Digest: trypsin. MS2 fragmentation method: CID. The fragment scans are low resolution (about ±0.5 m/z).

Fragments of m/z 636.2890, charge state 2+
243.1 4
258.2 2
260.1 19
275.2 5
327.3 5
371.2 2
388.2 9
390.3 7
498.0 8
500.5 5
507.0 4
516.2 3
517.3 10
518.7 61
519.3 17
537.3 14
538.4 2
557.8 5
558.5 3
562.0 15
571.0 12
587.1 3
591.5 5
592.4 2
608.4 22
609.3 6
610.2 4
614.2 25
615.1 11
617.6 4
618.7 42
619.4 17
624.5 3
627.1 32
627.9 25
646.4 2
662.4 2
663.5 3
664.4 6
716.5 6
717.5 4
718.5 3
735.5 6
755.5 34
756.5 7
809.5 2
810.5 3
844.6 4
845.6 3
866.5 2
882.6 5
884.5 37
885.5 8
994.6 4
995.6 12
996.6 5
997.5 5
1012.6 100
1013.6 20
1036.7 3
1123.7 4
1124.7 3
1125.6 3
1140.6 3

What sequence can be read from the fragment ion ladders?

Precursor: m/z 636.2890; charge: 2+; neutral mass: 1270.563 Da.

The y ladder begins at 19.018 (water plus a proton) and is read from the C-terminus:
y? 275.2: +256.2 = possibly K/Q + K/Q
y? 390.3: +115.1 = D
y? 537.3: +147.0 = F
y? 608.4: +71.1 = A
y? 755.5: +147.1 = F
y? 884.5: +129.0 = E
y? 1012.6: +128.1 = K/Q
y? 1140.6: +128.0 = K/Q
Between the last y ion and the whole peptide (MH+): 131.0 = M

In the b series, reading runs from the N-terminus and begins at a proton (1.007):
b2 260.1: +259.1 = perhaps C + R, or K/Q + M (order unknown)
b3 388.2: +128.1 = K/Q
b4 517.3: +129.1 = E
b5 664.4: +147.1 = F
b6 735.5: +71.1 = A
b7 882.6: +147.1 = F
b8 997.5: +114.9 = D
b? 1125.6: +128.1 = perhaps K/Q, or A + G (order unknown)
From the final b ion to the whole peptide (MH+ minus water): 128.0 = K/Q

From these steps alone: M(K/Q)(K/Q)EFAFD{128.1}(K/Q).

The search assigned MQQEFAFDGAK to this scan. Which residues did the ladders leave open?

- GA: calculated 128.059, observed 128.1
Total: 1270.565 Da calculated, 1270.563 Da from the precursor.

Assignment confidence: confident, 99%
Marked peaks: b2-NH3+ (243.1), y3-NH3+ (258.2), b2+ (260.1), y3+ (275.2), b3-NH3+ (371.2), b3+ (388.2), y4+ (390.3), y9-H2O++ (498.0), y9++ (507.0), b4+ (517.3), y5-H2O+ (519.3), y5+ (537.3), y5+ isotope (538.4), y10-H2O++ (562.0), y10++ (571.0), y6+ (608.4), y6+ isotope (609.3), p-H2O++ (627.1), b5-H2O+ (646.4), b5+ (664.4), b6+ (735.5), y7+ (755.5), y7+ isotope (756.5), y8-H2O+ (866.5), b7+ (882.6), y8+ (884.5), y8+ isotope (885.5), y9-H2O+ (994.6), y9-NH3+ (995.6), y9-NH3+ isotope (996.6), b8+ (997.5), y9+ (1012.6), y9+ isotope (1013.6), b10+ (1125.6), y10+ (1140.6)